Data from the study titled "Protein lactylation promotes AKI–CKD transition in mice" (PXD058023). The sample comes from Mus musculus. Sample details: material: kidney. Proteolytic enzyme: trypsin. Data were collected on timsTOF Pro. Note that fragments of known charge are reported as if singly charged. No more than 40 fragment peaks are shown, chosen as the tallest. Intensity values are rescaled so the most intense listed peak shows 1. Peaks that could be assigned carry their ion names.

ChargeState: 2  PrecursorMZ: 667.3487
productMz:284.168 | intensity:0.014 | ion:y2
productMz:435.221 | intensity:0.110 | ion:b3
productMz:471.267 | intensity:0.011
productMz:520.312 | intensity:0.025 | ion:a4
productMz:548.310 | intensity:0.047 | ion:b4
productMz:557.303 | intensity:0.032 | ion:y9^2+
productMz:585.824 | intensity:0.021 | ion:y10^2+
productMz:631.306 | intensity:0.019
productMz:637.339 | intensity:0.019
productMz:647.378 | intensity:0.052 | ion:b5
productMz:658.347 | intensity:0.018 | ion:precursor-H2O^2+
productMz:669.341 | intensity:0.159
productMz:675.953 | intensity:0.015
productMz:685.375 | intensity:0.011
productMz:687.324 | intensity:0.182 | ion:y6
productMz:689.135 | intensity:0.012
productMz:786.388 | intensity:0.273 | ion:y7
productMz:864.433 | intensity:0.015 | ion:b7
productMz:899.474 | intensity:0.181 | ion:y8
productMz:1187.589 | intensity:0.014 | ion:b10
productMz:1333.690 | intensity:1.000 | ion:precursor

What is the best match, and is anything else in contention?
1. YGK(hib)IVGC(cam)SVHK, probability 0.90

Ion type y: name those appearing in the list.
y2, y6, y7, y8, y9 and y10.

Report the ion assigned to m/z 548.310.
The peak at m/z 548.310 is the ion b4, which here means the first 4 residues (YGKI), charge 1+.

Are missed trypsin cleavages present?
None present.

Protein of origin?
Heterogeneous nuclear ribonucleoproteins C1/C2 (Hnrnpc, Q9Z204), residues 40 to 50 (not unique: other genes encoding it, 1).